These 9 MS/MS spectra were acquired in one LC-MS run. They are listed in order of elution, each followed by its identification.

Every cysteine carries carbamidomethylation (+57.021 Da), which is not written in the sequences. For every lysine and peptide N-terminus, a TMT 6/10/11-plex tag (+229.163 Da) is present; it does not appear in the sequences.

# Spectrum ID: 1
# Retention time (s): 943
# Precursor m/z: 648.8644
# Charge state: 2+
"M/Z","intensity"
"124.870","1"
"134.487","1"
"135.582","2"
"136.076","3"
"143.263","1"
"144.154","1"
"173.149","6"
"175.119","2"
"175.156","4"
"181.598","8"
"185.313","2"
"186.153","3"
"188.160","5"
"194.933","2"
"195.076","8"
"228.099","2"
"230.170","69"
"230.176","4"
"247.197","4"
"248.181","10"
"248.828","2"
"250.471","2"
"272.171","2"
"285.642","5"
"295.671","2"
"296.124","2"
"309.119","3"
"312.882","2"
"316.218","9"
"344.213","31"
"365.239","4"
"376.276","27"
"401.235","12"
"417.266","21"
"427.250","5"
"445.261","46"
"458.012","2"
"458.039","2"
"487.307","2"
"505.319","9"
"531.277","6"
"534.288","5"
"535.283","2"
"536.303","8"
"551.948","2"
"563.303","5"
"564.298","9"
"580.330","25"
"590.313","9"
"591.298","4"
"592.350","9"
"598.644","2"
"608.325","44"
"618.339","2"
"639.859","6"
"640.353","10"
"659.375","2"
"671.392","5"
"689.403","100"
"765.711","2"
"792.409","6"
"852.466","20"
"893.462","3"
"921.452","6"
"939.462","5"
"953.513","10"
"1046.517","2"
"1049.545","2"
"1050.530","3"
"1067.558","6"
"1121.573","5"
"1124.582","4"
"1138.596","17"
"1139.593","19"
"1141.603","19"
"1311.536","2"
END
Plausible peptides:
- NTYPSEK - 99%
Elemental formula: C52[13C]8H95N11[15N]2O18 | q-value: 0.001 | Protein: LMBR1 domain containing 2 (Lmbrd2, D3ZUP8) | Species: Rattus norvegicus
Peaks accounted for: 136.076 imm(Y), 230.170 whole tag, 316.218 a1, 344.213 b1, 376.276 y1, 417.266 a2, 427.250 b2-H2O, 445.261 b2, 487.307 y2-H2O, 505.319 y2, 580.330 a3, 590.313 b3-H2O, 591.298 b3-NH3, 592.350 y3, 608.325 b3, 639.859 p-H2O^2, 640.353 p-NH3^2, 671.392 y4-H2O, 689.403 y4, 792.409 b5, 852.466 y5, 893.462 a6, 921.452 b6, 953.513 y6

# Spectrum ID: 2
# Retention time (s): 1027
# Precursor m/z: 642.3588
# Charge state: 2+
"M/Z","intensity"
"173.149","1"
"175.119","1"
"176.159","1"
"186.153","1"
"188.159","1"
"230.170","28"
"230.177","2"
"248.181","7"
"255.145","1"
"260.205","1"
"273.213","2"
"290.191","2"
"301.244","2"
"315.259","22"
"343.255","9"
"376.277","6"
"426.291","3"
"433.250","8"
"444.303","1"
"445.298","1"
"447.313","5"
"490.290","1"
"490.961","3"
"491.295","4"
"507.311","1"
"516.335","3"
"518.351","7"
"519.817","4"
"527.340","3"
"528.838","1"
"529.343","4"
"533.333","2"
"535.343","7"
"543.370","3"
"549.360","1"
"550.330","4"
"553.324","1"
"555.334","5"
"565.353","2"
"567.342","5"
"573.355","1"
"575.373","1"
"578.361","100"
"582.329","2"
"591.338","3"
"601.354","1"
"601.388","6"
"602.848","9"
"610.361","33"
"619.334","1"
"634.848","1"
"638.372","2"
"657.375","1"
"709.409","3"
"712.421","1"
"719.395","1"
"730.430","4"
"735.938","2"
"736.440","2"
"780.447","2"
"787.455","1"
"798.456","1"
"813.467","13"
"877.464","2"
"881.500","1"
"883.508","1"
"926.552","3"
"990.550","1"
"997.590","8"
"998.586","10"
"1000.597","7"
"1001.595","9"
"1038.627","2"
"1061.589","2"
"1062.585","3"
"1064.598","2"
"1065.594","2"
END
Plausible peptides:
- IM[Oxidation]EM[Oxidation]AAK - 90%
Elemental formula: C49[13C]8H100N10[15N]2O16S2 | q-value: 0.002 | Protein: 4-trimethylaminobutyraldehyde dehydrogenase (Aldh9a1, Q9JLJ3) | Species: Rattus norvegicus
Peaks accounted for: 230.170 whole tag, 315.259 a1, 343.255 b1, 376.277 y1, 426.291 b2-CH4SO, 447.313 y2, 490.290 b2, 518.351 y3, 555.334 b3-CH4SO, 591.338 a3, 601.388 y4-CH4SO, 610.361 p-CH4SO^2, 619.334 b3, 730.430 y5-CH4SO, 877.464 y6-CH4SO

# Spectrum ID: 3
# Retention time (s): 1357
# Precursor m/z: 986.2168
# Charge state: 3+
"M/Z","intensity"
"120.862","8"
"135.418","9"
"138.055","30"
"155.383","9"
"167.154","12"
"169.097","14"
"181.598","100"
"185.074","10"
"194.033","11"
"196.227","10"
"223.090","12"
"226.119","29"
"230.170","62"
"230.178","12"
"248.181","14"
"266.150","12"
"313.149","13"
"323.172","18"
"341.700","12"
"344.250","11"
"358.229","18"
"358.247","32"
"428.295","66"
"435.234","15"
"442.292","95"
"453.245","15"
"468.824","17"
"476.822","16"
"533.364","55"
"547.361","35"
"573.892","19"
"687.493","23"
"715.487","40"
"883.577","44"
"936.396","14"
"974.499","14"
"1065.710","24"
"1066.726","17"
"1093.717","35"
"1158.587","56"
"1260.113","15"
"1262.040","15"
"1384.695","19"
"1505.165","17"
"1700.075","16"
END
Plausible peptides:
- QKPAPLPPAGSAPQPSSSQQIQQR - 90%
Elemental formula: C123[13C]8H216N36[15N]2O39 | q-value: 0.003 | Protein: Protein phosphatase 1, regulatory subunit 13B (Ppp1r13b, A0ABK0LM46) | Species: Rattus norvegicus
Peaks accounted for: 226.119 int PAG, 230.170 whole tag, 266.150 int PAP, 313.149 int QPS, 323.172 int PQP, 358.229 b1, 358.247 b2^2, 435.234 y7-H2O^2, 442.292 b4^2, 547.361 b6^2, 687.493 a2, 715.487 b2, 883.577 b4, 974.499 y8, 1093.717 b6, 1158.587 y10

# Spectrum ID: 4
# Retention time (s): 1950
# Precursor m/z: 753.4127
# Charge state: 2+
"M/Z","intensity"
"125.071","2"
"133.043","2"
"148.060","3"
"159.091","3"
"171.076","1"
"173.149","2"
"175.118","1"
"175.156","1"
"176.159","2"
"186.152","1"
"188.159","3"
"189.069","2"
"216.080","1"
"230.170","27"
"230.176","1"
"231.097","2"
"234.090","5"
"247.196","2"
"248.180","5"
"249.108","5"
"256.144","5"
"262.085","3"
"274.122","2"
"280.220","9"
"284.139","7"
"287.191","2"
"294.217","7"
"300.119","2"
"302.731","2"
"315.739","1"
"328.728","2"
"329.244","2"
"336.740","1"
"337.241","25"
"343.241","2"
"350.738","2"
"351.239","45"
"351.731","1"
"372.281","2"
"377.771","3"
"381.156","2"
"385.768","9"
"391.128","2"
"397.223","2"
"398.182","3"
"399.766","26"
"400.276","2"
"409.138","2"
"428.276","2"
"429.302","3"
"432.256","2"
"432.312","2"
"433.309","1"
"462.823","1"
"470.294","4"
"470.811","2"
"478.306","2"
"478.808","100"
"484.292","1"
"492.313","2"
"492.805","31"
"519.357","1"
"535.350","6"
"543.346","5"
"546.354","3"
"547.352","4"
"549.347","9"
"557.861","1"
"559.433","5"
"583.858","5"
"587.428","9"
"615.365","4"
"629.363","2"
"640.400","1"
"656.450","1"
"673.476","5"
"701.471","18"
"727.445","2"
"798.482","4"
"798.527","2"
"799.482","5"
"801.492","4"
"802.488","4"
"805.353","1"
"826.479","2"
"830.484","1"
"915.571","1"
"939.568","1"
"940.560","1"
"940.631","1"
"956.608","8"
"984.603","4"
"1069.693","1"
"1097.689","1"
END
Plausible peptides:
- KNPWLCTE - 99%
Elemental formula: C62[13C]8H110N14[15N]2O18S | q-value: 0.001 | Protein: Septin-11 (Septin11, B3GNI6) | Species: Rattus norvegicus
Peaks accounted for: 133.043 imm(C(cam)), 148.060 y1, 159.091 imm(W), 230.170 whole tag, 231.097 y2-H2O, 249.108 y2, 391.128 y3-H2O, 397.223 int PWL, 398.182 int NPW, 409.138 y3, 484.292 b4-NH3^2, 492.805 b4^2, 549.347 b5^2, 559.433 a1, 587.428 b1, 629.363 b6^2, 673.476 a2, 701.471 b2, 798.527 b3, 805.353 y6, 956.608 a4, 984.603 b4, 1069.693 a5, 1097.689 b5

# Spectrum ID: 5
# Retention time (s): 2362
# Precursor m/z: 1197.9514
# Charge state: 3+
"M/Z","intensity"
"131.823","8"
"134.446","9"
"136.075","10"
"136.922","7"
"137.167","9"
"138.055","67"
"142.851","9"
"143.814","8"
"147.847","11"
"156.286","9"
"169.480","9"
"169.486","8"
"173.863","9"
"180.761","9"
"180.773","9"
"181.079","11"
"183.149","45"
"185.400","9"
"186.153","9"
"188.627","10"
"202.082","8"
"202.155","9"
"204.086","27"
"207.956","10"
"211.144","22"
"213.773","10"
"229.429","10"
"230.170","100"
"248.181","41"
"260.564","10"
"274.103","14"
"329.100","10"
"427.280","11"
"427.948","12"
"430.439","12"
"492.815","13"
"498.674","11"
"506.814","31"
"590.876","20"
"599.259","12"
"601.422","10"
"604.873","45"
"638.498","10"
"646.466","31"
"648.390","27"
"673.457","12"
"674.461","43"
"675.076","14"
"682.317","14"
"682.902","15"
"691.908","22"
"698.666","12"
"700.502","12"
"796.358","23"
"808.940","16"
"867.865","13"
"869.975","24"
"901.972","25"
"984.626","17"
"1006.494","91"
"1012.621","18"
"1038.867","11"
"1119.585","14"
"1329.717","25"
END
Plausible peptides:
- SKPPGSPVSSM[Oxidation]SADQASSSPLLPLNSGEFSR - 90%
Elemental formula: C148[13C]8H253N39[15N]2O53S | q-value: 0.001 | Protein: Tether containing UBX domain for GLUT4 (Aspscr1, A6HLH6) | Species: Rattus norvegicus
Peaks accounted for: 230.170 whole tag, 274.103 int SAD, 506.814 b6^2, 604.873 b8^2, 646.466 a2, 648.390 b9^2, 674.461 b2, 682.317 y6, 682.902 b10-H2O^2, 691.908 b10^2, 796.358 y7, 808.940 b12^2, 901.972 b14^2, 984.626 a6, 1006.494 y9, 1012.621 b6, 1119.585 y10, 1329.717 y12

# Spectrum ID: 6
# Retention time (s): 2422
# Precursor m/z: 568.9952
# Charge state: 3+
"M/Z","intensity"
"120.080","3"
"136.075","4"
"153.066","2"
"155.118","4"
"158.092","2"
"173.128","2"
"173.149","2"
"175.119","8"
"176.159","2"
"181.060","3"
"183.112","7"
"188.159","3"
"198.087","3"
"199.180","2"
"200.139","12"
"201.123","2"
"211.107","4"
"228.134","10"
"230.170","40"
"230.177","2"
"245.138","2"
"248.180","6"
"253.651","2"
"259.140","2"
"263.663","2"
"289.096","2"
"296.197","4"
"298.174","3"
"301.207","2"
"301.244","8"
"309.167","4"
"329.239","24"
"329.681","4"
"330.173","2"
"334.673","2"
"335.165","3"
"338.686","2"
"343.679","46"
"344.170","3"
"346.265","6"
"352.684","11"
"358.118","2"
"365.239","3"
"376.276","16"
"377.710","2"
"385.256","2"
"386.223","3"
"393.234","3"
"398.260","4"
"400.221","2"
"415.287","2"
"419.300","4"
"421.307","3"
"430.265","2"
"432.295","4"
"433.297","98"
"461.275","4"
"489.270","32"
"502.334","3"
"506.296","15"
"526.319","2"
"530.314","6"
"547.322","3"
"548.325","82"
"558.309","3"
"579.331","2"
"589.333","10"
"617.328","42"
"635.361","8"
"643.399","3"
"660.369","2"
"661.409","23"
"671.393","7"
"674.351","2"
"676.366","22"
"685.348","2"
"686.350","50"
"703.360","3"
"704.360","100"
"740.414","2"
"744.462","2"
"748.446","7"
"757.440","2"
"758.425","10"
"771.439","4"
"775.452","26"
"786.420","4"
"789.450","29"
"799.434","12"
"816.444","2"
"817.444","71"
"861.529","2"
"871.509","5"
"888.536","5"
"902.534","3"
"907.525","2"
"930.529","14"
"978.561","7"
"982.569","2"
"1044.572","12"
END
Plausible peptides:
- VCQSLINLDGK - 99%
Elemental formula: C68[13C]8H131N17[15N]2O22S | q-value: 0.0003
Peaks accounted for: 173.128 int SL-CO, 183.112 int SL-H2O, 200.139 int IN-CO, 201.123 int SL, 228.134 int IN, 230.170 whole tag, 289.096 int CQ, 301.244 a1, 329.239 b1, 376.276 y1, 415.287 y2-H2O, 433.297 y2, 461.275 a2, 489.270 b2, 530.314 y3-H2O, 548.325 y3, 589.333 a3, 617.328 b3, 643.399 y4-H2O, 661.409 y4, 676.366 a4, 686.350 b4-H2O, 704.360 b4, 757.440 y5-H2O, 758.425 y5-NH3, 775.452 y5, 789.450 a5, 799.434 b5-H2O, 817.444 b5, 871.509 y6-NH3, 888.536 y6, 902.534 a6, 930.529 b6, 1044.572 b7

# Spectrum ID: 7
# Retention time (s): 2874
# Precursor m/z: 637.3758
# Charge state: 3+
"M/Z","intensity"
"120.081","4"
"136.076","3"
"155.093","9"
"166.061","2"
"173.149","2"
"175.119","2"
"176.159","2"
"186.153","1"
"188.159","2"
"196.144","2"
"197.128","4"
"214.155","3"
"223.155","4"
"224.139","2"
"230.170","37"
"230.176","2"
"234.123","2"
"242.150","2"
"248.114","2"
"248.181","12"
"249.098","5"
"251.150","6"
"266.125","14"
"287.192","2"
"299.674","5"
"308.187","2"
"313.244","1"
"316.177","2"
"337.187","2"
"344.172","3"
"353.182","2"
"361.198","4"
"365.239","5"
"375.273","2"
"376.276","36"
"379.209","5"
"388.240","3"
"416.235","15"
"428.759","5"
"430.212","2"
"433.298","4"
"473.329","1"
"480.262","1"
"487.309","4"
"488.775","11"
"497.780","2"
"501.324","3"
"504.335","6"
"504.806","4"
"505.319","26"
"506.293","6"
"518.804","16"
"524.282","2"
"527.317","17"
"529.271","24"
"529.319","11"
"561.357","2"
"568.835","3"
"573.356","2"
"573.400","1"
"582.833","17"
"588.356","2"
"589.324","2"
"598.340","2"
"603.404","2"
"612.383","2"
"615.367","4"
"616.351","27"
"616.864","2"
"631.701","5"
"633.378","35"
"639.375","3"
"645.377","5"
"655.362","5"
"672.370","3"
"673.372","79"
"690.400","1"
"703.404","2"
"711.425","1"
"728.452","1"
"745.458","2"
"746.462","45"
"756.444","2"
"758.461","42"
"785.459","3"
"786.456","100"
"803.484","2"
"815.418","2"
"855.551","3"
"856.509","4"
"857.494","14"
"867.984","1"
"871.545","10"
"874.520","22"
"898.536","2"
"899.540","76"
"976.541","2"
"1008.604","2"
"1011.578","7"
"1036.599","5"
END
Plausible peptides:
- GELSGLLHQLQEK - 99%
Elemental formula: C79[13C]8H146N20[15N]2O25 | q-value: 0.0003 | Protein: Kinectin 1 (Ktn1, A0A8I6A4W2) | Species: Rattus norvegicus
Peaks accounted for: 214.155 int QL-CO, 223.155 int LH-CO, 230.170 whole tag, 242.150 int QL, 251.150 int LH, 266.125 int HQ, 287.192 b1, 308.187 y3-H2O^2, 376.276 y1, 379.209 int LHQ, 388.240 a2, 416.235 b2, 428.759 y5-H2O^2, 487.309 y2-H2O, 497.780 y6-NH3^2, 501.324 a3, 505.319 y2, 506.293 y6^2, 518.804 b8^2, 529.319 b3, 582.833 b9^2, 588.356 a4, 598.340 b4-H2O, 615.367 y3-H2O, 616.351 b4, 631.701 p-NH3^3, 633.378 y3, 639.375 b10^2, 645.377 a5, 655.362 b5-H2O, 673.372 b5, 703.404 b11^2, 728.452 y4-H2O, 746.462 y4, 758.461 a6, 786.456 b6, 856.509 y5-H2O, 857.494 y5-NH3, 871.545 a7, 874.520 y5, 899.540 b7, 1008.604 a8, 1011.578 y6, 1036.599 b8

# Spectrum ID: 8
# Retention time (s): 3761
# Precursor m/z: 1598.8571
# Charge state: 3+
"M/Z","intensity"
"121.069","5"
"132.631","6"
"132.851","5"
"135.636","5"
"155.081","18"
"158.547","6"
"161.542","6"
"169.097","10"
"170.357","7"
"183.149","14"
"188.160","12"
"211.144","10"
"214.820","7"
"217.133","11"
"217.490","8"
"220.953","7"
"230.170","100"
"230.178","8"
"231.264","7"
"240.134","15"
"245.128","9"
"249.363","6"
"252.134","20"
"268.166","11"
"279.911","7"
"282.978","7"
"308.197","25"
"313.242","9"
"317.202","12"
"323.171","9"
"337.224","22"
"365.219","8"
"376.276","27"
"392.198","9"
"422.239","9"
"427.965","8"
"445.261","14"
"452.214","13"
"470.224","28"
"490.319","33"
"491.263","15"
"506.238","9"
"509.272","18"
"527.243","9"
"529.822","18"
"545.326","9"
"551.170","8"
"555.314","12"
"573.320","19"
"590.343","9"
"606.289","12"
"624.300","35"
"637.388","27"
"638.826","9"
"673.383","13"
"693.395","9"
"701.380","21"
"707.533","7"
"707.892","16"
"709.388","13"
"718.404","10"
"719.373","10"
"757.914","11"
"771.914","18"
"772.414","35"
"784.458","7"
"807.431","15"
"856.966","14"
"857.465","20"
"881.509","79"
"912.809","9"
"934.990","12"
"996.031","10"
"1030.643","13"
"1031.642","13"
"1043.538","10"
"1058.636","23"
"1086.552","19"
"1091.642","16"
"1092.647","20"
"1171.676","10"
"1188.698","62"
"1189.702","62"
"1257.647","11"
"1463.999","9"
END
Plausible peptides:
- SQQQKPEEEAVSSSQSPAATEIPGPLGSDLVPPLPFFNK - 90%
Elemental formula: C206[13C]12H344N49[15N]3O68 | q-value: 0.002 | Protein: Reticulon-1 (Rtn1, Q64548) | Species: Rattus norvegicus
Peaks accounted for: 230.170 whole tag, 240.134 int PAA, 252.134 int PGP, 268.166 int IPG, 308.197 int PPL, 317.202 b1, 365.219 int IPGP, 376.276 y1, 392.198 int PFF, 422.239 int PGPLG, 445.261 b2, 470.224 int PAATE, 490.319 y2, 506.238 int PFFN, 509.272 int PGPLGS, 529.822 b5^2, 545.326 a3, 555.314 b3-H2O, 573.320 b3, 637.388 y3, 673.383 a4, 701.380 b4, 771.914 b9^2, 784.458 y4, 807.431 b10^2, 856.966 b11^2, 857.465 b11^2 isotope, 881.509 y5, 934.990 b13-H2O^2, 1030.643 a5, 1031.642 a5 isotope, 1058.636 b5, 1086.552 b16-NH3^2, 1091.642 y7, 1092.647 y7 isotope, 1171.676 y8-NH3, 1188.698 y8, 1189.702 y8 isotope

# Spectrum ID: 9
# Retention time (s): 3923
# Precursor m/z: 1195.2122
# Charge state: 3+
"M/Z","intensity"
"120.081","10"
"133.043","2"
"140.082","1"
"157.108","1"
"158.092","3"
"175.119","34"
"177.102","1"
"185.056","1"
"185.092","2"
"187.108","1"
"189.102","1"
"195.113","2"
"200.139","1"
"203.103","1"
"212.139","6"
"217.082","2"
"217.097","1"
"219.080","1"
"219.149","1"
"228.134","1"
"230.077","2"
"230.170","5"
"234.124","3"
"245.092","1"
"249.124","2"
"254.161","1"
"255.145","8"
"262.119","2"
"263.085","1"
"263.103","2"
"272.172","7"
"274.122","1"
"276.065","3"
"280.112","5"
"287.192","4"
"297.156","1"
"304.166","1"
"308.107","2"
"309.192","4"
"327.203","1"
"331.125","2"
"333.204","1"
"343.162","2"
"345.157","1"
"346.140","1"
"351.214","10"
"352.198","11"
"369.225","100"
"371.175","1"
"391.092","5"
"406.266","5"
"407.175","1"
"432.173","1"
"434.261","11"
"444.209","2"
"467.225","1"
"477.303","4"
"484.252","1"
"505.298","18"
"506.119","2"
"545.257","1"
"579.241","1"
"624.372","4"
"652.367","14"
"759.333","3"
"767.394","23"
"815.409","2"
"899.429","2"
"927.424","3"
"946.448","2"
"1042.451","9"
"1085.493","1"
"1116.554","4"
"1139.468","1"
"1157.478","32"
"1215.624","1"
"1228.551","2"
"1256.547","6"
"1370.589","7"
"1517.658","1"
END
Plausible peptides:
- GFAFDCDDVNFTTDNLCFVGLMSMIDPPR - 99%
Elemental formula: C154[13C]4H236N37[15N]O49S4 | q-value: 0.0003 | Protein: Sodium/potassium-transporting ATPase subunit alpha-3 (Atp1a3, P06687) | Species: Rattus norvegicus
Peaks accounted for: 120.081 imm(F), 133.043 imm(C(cam)), 157.108 y1-H2O, 158.092 y1-NH3, 175.119 y1, 185.092 int TT-H2O, 195.113 int PP, 200.139 int NL-CO, 203.103 int TT, 217.082 int TD, 219.080 int MS, 228.134 int NL, 230.077 int DN, 230.170 whole tag, 234.124 int NF-CO, 249.124 int FT, 254.161 y2-H2O, 255.145 y2-NH3, 262.119 int NF, 263.103 int FD, 272.172 y2, 274.122 int LC, 276.065 int DC, 280.112 int CF-CO, 287.192 b1, 304.166 int FVG, 308.107 int CF, 331.125 int TDN, 343.162 int DNL, 351.214 y3-H2O, 352.198 y3-NH3, 369.225 y3, 391.092 int DCD, 406.266 a2, 407.175 int CFV, 432.173 int TTDN, 434.261 b2, 444.209 int TDNL, 467.225 y4-NH3, 477.303 a3, 484.252 y4, 505.298 b3, 506.119 int DCDD, 624.372 a4, 652.367 b4, 767.394 b5, 815.409 y7, 899.429 a6, 927.424 b6, 946.448 y8, 1042.451 b7, 1116.554 y10, 1139.468 b8-H2O, 1157.478 b8, 1215.624 y11, 1228.551 a9, 1256.547 b9, 1370.589 b10, 1517.658 b11

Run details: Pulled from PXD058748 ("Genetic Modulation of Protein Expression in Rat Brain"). Sample from Rattus norvegicus. Experimental condition: material: whole brain. Digestion was done with trypsin. Instrument: Orbitrap Fusion (fragmentation by HCD).